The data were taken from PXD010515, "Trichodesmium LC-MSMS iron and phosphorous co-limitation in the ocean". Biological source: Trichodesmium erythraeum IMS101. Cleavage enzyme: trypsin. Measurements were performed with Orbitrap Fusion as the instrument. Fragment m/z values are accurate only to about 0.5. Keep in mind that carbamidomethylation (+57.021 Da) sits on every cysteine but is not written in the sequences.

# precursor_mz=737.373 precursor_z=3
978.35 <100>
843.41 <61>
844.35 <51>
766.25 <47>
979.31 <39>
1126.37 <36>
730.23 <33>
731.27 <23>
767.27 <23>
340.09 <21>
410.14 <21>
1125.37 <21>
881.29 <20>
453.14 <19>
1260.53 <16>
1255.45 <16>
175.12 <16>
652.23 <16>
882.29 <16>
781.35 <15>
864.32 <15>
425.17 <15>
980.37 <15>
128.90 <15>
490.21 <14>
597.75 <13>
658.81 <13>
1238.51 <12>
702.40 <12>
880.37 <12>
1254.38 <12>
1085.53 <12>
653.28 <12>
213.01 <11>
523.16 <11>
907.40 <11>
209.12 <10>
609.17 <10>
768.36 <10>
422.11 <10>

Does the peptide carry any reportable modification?
No reportable modification.

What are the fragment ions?
- 175.12: y1
- 422.11: b9 2+
- 652.23: y4
- 730.23: b8
- 766.25: y5
- 767.27: y5 isotope
- 843.41: b9
- 880.37: y15-NH3 2+ or y15-H2O 2+
- 881.29: y6
- 978.35: y7
- 979.31: y7 isotope
- 1085.53: b11
- 1125.37: y8
- 1254.38: y9

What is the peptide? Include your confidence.
TGFKPGAALIEFPDNWQYR (prob. 0.99)

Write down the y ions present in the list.
y1, y4, y5, y6, y7, y8 and y9.

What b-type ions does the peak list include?
b8, b9 and b11.

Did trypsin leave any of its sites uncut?
It has none.